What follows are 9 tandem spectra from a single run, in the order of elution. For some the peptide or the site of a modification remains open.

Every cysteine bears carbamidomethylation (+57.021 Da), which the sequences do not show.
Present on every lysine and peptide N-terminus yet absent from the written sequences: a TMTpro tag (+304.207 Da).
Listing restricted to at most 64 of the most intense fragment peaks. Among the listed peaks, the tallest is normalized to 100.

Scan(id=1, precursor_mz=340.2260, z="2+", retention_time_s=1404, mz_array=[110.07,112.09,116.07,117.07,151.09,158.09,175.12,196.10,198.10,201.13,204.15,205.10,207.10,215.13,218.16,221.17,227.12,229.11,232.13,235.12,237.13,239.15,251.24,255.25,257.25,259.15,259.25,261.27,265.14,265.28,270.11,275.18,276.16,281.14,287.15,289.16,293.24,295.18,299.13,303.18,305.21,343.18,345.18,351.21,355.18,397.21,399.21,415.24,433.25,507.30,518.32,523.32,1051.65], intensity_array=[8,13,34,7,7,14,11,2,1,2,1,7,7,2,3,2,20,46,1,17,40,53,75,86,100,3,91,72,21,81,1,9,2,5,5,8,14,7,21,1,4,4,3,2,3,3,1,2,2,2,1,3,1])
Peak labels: no ion series assigned
Match: not identified

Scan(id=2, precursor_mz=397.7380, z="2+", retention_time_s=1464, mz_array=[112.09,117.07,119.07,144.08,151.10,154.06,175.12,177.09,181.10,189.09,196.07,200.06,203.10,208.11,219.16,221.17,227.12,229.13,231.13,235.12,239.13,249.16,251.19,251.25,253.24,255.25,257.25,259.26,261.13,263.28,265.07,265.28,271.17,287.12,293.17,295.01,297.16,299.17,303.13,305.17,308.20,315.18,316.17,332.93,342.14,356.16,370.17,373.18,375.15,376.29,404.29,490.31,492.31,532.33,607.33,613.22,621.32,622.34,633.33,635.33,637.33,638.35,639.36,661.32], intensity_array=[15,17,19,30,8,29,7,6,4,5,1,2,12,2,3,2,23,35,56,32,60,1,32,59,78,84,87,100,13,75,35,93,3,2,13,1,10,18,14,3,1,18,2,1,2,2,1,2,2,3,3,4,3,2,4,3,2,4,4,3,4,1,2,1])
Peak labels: no ion series assigned
Match: not identified

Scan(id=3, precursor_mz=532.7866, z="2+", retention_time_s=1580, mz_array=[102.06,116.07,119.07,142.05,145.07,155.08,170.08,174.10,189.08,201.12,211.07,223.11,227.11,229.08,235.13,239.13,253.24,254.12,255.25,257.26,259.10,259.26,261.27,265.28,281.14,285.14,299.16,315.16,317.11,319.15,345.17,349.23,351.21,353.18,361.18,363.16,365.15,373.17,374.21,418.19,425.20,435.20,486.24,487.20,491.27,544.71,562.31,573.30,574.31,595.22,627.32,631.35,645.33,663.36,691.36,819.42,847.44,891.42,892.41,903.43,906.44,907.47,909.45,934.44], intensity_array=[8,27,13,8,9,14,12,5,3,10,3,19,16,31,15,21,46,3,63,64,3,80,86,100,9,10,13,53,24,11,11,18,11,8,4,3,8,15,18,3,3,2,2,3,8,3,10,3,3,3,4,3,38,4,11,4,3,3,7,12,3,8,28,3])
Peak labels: 374.21 y4, 645.33 y7, 491.27 b2, 562.31 b3, 691.36 b4, 819.42 b6, 486.24 y5-NH3, 627.32 y7-H2O, 663.36 a4
Match: DAAEAGAR
ID confidence: 0.60

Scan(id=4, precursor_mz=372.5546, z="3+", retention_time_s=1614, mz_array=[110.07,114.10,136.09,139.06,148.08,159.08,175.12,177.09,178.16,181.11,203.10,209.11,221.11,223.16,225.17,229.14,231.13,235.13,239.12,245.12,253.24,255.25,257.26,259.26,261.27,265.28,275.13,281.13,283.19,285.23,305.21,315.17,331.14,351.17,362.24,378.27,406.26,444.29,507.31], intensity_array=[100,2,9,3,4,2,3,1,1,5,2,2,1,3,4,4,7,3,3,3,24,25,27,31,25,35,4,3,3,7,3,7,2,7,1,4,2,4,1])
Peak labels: no ion series assigned
Match: no confident match

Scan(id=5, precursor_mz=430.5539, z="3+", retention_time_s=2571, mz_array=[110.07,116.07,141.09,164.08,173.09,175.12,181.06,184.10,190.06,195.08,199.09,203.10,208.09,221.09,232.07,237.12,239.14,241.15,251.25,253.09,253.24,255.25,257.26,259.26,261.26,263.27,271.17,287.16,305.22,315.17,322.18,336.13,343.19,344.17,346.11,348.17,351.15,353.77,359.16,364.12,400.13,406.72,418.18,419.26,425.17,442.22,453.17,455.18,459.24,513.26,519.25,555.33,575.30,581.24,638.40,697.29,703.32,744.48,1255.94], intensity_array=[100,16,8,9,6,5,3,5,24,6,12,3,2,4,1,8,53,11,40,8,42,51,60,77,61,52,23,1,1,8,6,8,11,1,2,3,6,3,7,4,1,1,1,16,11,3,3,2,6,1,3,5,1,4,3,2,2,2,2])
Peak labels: 175.12 y1, 322.18 y2, 459.24 y3, 703.32 y5, 419.26 b1, 442.22 y3-NH3, 110.07 imm H
Match: NPAEDHFR
ID confidence: 0.30

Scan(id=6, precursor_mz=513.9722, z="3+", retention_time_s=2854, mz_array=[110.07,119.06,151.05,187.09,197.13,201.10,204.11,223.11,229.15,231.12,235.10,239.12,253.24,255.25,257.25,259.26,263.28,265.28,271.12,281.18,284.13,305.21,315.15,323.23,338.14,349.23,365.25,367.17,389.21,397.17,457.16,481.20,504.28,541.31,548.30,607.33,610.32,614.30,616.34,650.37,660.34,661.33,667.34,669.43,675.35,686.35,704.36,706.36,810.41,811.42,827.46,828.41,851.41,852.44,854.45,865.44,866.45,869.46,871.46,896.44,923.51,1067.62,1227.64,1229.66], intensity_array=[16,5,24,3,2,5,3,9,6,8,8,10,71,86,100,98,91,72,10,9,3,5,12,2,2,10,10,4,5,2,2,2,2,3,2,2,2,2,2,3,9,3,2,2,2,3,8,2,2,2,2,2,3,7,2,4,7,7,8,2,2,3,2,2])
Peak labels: no ion series assigned
Match: unknown

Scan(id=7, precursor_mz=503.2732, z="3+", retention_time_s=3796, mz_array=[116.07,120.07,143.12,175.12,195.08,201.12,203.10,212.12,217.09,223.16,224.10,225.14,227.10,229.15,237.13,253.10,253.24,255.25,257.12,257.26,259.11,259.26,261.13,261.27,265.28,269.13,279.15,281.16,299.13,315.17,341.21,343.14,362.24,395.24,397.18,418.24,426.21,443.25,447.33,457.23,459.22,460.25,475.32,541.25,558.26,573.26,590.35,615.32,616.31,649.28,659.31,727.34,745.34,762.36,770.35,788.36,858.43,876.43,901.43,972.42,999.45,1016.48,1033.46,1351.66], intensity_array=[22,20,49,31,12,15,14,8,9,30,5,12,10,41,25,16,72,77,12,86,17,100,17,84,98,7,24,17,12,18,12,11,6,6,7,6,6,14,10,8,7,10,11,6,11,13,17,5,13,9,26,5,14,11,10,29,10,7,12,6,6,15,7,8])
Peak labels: 175.12 y1, 362.24 b1, 475.32 b2, 590.35 b3, 558.26 y4-NH3, 279.15 y4-H2O 2+, 659.31 y5-NH3, 788.36 y6-NH3, 901.43 y7-NH3, 1016.48 y8-NH3, 447.33 a2
Match: GLDLETDRER
ID confidence: 0.45

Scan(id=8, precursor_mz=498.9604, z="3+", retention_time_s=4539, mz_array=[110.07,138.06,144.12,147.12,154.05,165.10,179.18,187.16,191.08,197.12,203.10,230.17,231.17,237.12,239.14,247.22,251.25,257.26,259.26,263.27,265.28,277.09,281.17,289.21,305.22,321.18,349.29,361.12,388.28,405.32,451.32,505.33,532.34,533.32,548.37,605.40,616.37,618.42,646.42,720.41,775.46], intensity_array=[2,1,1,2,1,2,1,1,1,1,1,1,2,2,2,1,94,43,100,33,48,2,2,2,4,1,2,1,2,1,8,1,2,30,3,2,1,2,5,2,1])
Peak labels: no ion series assigned
Match: unassigned

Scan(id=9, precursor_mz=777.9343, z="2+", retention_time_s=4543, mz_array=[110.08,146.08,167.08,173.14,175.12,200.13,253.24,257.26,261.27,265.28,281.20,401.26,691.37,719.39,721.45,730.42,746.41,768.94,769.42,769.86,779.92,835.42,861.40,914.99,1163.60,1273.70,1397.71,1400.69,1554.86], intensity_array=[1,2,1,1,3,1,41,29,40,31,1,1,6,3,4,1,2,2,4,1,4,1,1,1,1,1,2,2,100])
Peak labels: no ion series assigned
Match: unknown

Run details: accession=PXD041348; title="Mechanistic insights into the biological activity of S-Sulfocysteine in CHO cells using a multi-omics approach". Source organism: Cricetulus griseus. Experimental condition: run type: fraction series; strain: CHO-K1 GS; material: cells; extract: tryptic peptides, high pH reversed-phase fraction; fraction: fraction 1. Proteins were cut into peptides with trypsin. What were the spectra measured on? timsTOF Pro.